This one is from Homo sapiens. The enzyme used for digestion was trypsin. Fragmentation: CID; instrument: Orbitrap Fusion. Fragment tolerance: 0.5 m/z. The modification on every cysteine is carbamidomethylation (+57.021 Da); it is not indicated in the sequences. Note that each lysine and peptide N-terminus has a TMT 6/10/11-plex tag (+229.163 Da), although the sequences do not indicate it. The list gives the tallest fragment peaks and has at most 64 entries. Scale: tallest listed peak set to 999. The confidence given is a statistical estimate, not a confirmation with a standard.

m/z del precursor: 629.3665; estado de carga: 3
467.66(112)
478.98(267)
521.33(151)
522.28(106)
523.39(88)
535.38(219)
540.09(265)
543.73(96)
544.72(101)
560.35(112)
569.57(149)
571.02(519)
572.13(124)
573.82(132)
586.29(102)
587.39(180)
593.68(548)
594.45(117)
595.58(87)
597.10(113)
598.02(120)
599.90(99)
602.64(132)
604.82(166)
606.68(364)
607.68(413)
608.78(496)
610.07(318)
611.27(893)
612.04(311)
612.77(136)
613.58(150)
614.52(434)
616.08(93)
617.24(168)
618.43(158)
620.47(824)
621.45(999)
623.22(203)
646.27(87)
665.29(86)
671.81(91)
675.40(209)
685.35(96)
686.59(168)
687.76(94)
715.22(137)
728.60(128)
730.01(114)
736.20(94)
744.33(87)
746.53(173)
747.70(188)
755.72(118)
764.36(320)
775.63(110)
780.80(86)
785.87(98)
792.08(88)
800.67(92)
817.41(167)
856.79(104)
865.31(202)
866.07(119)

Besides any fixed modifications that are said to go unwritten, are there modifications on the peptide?
The answer is no.

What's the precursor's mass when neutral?
Mass (neutral) 1885.078 Da, computed as (m/z − 1.00728) × 3.

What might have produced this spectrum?
KPASGGLAASSSAPAR
Chance of being right: 98%
Alternatives: n/a

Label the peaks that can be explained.
m/z 571.02: b(8) 2+
m/z 587.39: b(1)
m/z 606.68: b(9) 2+
m/z 675.40: y(7)
m/z 746.53: y(8)
m/z 817.41: y(9)
m/z 856.79: b(15) 2+

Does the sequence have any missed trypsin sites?
No.

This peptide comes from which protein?
DNA mismatch repair protein Msh3 (MSH3, P20585), residues 5 to 20.

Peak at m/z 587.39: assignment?
m/z 587.39 is assigned as b(1), that is, the first residue (K), charge 1+.